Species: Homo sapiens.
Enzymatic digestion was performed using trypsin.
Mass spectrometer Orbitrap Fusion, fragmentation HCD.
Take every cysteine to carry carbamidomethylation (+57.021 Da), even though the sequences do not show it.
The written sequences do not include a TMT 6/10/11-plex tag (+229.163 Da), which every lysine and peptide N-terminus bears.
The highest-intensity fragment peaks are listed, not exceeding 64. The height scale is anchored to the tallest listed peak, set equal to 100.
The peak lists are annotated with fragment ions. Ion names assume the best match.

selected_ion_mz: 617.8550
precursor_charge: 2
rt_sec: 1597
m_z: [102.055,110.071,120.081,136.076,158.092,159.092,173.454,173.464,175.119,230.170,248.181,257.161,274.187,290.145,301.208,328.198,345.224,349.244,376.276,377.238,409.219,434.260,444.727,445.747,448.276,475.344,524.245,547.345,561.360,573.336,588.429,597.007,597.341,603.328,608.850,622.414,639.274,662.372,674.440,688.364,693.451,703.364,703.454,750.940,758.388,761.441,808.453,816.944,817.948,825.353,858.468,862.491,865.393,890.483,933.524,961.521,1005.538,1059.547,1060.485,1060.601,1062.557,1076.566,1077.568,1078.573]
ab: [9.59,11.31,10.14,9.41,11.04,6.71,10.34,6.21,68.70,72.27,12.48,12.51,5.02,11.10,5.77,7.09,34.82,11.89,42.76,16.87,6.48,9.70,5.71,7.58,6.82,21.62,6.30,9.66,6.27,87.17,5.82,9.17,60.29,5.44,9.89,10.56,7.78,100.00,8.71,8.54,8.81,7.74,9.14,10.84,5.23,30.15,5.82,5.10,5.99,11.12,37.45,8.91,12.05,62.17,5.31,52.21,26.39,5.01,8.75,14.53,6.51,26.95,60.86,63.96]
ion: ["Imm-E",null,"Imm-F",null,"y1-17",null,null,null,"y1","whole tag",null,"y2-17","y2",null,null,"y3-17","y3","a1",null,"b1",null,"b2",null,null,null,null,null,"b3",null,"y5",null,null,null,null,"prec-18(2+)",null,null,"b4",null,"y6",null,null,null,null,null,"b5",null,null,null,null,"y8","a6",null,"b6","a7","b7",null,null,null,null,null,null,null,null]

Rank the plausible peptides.
FGLDVEAVR
Confidence: 0.99

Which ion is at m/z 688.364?
The ion at m/z 688.364 is y6, corresponding to the last 6 residues (DVEAVR), charge 1+.

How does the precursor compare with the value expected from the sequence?
A theoretical m/z of 617.8533 puts the error at +2.8 ppm.